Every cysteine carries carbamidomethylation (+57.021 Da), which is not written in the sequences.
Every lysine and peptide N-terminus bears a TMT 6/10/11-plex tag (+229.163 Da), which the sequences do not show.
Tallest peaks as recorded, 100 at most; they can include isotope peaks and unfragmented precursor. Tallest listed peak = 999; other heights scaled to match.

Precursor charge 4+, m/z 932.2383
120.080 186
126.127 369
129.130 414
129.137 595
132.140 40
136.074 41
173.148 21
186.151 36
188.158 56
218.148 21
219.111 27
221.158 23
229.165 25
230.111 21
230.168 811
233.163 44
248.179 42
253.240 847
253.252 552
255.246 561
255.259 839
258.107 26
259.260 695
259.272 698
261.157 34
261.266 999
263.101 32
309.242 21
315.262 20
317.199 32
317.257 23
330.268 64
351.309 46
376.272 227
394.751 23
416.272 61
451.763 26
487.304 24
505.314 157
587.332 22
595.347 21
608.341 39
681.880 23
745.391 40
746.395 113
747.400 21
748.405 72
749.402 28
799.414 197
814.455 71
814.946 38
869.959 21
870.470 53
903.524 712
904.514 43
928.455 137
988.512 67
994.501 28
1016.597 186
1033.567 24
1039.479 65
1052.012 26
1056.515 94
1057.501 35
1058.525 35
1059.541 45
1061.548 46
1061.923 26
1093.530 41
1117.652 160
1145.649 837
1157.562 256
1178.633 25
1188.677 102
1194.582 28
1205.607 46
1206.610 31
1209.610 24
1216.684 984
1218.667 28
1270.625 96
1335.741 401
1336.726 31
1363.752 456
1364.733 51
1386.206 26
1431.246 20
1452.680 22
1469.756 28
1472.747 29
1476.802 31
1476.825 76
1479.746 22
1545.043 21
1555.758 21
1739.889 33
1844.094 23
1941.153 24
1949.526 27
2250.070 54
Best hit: SKNDLEAFIFDMNDKLTQEMYEK - 99%
Chemical formula: C155[13C]16H269N33[15N]4O50S2
Calculated mass: 3724.9504 Da
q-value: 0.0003
Organism: Mytilus galloprovincialis
Precursor neutral mass: 3724.924 Da
Peak assignments: 376.272 = y1, 505.314 = y2, 799.414 = y4, 928.455 = y5, 1056.515 = y6, 1157.562 = y7, 814.455 = y9++, 994.501 = y12++, 1052.012 = y13++, 317.199 = b1, 394.751 = b3++, 903.524 = b4, 1016.597 = b5, 1145.649 = b6, 1216.684 = b7, 1363.752 = b8, 1476.825 = b9, 869.959 = b11++, 487.304 = y2-H2O, 1039.479 = y6-NH3, 1117.652 = a6, 587.332 = int(KND), 120.080 = imm. F, 136.074 = imm. Y, 230.168 = cleaved tag, 126.127 = reporter ion, 129.130 = reporter ion, 129.137 = reporter ion

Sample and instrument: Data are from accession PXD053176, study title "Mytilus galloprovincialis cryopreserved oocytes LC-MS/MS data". The analysed material came from Mytilus galloprovincialis. Sample details: material: oocytes; multiplexed conditions: seawater control, DMSO 1.5 M, ethylene glycol 1.5 M, each cryoprotectant with flash freezing or monitored slow freezing; fraction: 7. The enzyme used for digestion was trypsin. Acquisition instrument: LTQ Orbitrap Elite.